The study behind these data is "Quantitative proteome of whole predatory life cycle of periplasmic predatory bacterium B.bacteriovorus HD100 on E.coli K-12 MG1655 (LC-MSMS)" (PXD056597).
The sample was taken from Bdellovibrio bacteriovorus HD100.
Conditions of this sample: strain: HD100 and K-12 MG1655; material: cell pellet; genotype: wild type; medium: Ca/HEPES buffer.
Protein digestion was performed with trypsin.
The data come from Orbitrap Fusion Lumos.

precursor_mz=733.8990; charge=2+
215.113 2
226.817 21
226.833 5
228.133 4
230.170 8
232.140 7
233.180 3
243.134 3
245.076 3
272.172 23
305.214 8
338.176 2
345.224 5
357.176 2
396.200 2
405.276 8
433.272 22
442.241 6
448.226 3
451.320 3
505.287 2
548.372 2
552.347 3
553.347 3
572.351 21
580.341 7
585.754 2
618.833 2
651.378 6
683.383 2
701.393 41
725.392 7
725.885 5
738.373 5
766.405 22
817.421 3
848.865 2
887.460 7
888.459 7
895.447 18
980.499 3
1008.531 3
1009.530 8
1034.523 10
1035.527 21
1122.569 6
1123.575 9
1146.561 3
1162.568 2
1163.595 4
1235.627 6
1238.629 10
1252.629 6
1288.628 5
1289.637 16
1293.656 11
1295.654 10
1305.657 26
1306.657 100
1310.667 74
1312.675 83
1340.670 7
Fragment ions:
  215.113 y2-NH3
  232.140 y2
  305.214 intact tag
  345.224 y3
  357.176 internal ELN
  405.276 a1
  433.272 b1
  442.241 y4-NH3
  552.347 a2
  572.351 y5
  580.341 b2
  651.378 b3
  683.383 y6-H2O
  701.393 y6
  725.392 precursor-NH3²⁺
  766.405 b4
  887.460 y8
  888.459 y8 isotope
  895.447 b5
  1008.531 b6
  1034.523 y9
  1122.569 b7
Top hit: [+304.2071]-QFADELNLGR 99%
Chemical formula: C58[13C]7H104N16[15N]2O20 | Monoisotopic mass: 1465.7850 Da | Precursor error: -1.0 ppm | Explained intensity: 30% | Bond coverage: 8 of 9 | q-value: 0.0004 | Taxon: Bdellovibrio bacteriovorus | Neutral mass: 1465.783 Da | Stretches of unproven order: G9-R10